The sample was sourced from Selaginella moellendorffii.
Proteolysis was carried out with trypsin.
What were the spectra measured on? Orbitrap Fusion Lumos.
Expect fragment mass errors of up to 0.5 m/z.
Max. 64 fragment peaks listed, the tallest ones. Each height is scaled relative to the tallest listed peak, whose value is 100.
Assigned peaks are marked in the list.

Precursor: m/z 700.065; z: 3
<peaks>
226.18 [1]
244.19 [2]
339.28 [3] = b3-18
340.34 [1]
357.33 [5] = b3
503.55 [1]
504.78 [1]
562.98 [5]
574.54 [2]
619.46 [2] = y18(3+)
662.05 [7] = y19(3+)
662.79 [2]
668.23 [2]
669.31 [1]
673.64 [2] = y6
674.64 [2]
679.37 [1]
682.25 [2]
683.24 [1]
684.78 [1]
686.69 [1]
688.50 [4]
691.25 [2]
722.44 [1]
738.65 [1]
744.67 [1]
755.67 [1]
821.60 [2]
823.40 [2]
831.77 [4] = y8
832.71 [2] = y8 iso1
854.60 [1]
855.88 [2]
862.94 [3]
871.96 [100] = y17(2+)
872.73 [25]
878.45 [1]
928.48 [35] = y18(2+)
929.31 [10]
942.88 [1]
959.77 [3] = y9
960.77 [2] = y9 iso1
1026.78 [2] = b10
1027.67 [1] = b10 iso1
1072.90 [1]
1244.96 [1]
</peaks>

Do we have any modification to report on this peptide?
No, none.

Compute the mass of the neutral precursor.
It comes to 2097.173 Da, via (m/z − 1.00728) × 3.

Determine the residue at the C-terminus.
Lysine (K)

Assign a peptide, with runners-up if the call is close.
DKLPSDVVTAIQSAVADLKK (99%)

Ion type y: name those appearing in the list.
y6, y8, y9, y17, y18 and y19.

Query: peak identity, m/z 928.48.
The peak at m/z 928.48 comes from y18(2+), that is, the last 18 residues (LPSDVVTAIQSAVADLKK), charge 2+.